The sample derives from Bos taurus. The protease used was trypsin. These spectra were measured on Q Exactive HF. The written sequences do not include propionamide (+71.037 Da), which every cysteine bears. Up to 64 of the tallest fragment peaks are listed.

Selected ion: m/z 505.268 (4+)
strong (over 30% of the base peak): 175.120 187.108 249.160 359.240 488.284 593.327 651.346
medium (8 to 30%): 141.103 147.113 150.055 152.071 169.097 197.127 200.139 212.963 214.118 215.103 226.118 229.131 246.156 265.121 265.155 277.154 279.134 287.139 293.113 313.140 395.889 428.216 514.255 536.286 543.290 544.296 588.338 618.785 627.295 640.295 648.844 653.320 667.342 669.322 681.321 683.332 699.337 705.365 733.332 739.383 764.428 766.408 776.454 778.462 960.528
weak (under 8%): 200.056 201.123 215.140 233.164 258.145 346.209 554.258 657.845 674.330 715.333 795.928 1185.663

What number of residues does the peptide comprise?
17 residues long.

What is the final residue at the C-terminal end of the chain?
Lysine, i.e. K.

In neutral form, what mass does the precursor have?
M = (m/z − 1.00728) × 4 = 2017.043 Da.

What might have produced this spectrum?
  DVVNIYEPQLQHHVAQK - 99%

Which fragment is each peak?
y1 (147.113); y3 (346.209); y8 (960.528); y10 (1185.663); y10++ (593.327); y10+++ (395.889); y11++ (657.845); y12++ (739.383); y13++ (795.928); b2 (215.103); b4 (428.216); y2-NH3 (258.145); y9-NH3++ (536.286); y11-H2O++ (648.844); a2 (187.108)

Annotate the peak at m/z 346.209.
Ion y3 is the peak at m/z 346.209: the last 3 residues (AQK), charge 1+.

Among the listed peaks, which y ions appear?
y1, y3, y8, y10, y11, y12 and y13.

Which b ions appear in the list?
b2 and b4.

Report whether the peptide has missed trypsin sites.
There are none.